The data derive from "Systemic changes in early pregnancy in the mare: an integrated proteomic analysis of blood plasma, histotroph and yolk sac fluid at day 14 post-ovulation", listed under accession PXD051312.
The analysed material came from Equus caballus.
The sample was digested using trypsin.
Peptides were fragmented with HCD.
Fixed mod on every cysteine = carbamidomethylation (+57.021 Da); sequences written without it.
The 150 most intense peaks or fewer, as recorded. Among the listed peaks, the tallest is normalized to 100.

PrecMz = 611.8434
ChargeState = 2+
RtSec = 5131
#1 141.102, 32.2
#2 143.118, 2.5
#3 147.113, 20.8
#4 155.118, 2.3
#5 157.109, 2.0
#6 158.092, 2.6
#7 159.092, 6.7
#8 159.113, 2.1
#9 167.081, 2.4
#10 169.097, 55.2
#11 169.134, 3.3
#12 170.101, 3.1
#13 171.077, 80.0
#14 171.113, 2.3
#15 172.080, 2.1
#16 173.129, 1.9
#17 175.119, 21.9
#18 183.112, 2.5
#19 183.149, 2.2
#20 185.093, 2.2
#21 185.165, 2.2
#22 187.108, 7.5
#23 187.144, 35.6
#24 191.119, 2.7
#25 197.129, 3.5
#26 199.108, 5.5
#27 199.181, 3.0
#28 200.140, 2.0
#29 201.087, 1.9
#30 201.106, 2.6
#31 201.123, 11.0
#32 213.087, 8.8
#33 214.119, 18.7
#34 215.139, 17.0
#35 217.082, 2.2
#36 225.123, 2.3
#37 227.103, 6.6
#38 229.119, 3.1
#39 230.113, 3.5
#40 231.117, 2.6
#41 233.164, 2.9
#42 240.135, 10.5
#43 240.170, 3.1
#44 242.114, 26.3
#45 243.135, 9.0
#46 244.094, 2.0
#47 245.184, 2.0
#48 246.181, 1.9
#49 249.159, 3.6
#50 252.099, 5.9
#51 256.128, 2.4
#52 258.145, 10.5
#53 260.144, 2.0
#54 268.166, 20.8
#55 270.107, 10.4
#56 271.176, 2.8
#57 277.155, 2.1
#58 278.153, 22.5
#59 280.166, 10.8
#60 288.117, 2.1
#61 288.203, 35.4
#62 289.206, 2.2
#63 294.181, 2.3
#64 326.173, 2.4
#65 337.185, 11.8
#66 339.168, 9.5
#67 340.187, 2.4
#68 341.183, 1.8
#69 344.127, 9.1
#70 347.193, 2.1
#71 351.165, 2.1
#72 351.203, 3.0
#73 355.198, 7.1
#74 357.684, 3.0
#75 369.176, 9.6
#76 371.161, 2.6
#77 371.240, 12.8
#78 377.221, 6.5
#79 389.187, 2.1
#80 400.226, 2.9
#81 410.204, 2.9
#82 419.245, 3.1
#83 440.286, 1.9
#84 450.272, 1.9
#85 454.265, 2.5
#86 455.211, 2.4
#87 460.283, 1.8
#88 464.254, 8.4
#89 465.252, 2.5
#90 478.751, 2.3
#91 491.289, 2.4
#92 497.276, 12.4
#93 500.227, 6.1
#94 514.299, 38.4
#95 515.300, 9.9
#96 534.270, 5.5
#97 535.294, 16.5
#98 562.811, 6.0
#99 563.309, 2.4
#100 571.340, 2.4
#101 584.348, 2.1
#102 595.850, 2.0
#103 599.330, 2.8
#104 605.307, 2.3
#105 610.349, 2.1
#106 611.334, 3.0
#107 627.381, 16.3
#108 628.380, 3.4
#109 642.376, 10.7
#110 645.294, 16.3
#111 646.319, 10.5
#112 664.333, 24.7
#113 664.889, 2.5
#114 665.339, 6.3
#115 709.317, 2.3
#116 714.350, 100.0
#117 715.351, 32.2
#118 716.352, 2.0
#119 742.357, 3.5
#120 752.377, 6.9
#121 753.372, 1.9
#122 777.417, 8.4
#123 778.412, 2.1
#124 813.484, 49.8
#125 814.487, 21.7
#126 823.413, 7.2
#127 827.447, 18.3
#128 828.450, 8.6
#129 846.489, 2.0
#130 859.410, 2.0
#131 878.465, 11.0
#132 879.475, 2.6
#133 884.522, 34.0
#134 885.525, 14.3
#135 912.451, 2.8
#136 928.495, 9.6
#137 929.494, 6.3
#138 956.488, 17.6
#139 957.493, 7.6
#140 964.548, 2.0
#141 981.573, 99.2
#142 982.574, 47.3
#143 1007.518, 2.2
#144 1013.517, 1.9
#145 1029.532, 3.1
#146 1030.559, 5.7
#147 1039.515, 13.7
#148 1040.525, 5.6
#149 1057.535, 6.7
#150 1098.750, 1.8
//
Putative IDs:
- (+42.01)-AGAPAVSLPELR [high]
PTMs: acetylation on the N-terminus
Elemental formula: C54H91N15O17
Theoretical neutral mass: 1221.6717 Da
Error: +0.4 ppm
Bond coverage: 8 of 11
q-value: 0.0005
Protein: Thiosulfate sulfurtransferase like domain containing 1 (TSTD1, F7D448)
Location: 24-35
Organism: Equus caballus
Observed mass: 1221.672 Da
Residues whose order the peaks leave open: A1-G2, V6-S7, P9-E10
Peak labels: 157.109 y1-H2O; 158.092 y1-NH3; 171.077 b2; 172.080 b2 isotope; 175.119 y1; 214.119 a3; 240.135 internal APA; 242.114 b3; 258.145 internal AVS; 268.166 internal PAV; 271.176 y2-NH3; 288.203 y2; 289.206 y2 isotope; 339.168 b4; 340.187 internal LPE; 355.198 internal PAVS; 410.204 b5; 491.289 y9++; 497.276 y4-NH3; 514.299 y4; 515.300 y4 isotope; 627.381 y5; 628.380 y5 isotope; 813.484 y7; 814.487 y7 isotope; 884.522 y8; 885.525 y8 isotope; 964.548 y9-NH3; 981.573 y9; 982.574 y9 isotope; 1030.559 b11-H2O
Another precursor seems to contribute: TIRPMDIETIEASVMK (3+), giving 147.113 y1; 215.139 b2; 278.153 y2; 371.240 b3; 377.221 y3; 464.254 y4; 535.294 y5; 599.330 b5; 664.333 y6; 777.417 y7; 827.447 b7; 878.465 y8; 956.488 b8; 1057.535 b9